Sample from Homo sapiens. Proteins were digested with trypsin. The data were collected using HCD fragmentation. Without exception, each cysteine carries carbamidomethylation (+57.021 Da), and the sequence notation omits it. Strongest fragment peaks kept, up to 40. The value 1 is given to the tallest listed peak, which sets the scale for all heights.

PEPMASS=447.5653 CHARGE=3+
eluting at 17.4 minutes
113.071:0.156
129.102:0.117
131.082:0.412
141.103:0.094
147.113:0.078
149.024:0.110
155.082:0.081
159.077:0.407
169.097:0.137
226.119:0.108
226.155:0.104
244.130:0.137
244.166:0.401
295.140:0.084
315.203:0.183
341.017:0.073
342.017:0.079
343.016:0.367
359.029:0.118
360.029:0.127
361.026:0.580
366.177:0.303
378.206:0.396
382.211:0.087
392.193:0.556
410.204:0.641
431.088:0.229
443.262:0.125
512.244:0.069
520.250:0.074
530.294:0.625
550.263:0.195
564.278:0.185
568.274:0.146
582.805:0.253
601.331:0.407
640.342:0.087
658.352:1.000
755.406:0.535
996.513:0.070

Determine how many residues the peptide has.
Number of residues: 15.

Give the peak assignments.
y7 (658.352), y5 (530.294), y8 (755.406), a2 (131.082), b2 (159.077), y6 (601.331), y2 (244.166), y8++ (378.206), b5-H2O (366.177), y13-H2O++ (582.805), y3 (315.203), b7-H2O (568.274), int(PA) (169.097), y4 (443.262), y1-H2O (129.102), int(PAG) (226.119), y2-H2O (226.155), int(PA-CO) (141.103), y7-H2O (640.342), int(PG) (155.082), y1 (147.113), y11-H2O (996.513), int(PGASQA) (512.244)

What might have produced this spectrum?
GTPAGTTPGASQAPK 0.99

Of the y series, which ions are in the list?
y1, y2, y3, y4, y5, y6, y7 and y8.

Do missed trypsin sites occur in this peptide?
Missed cleavages: none.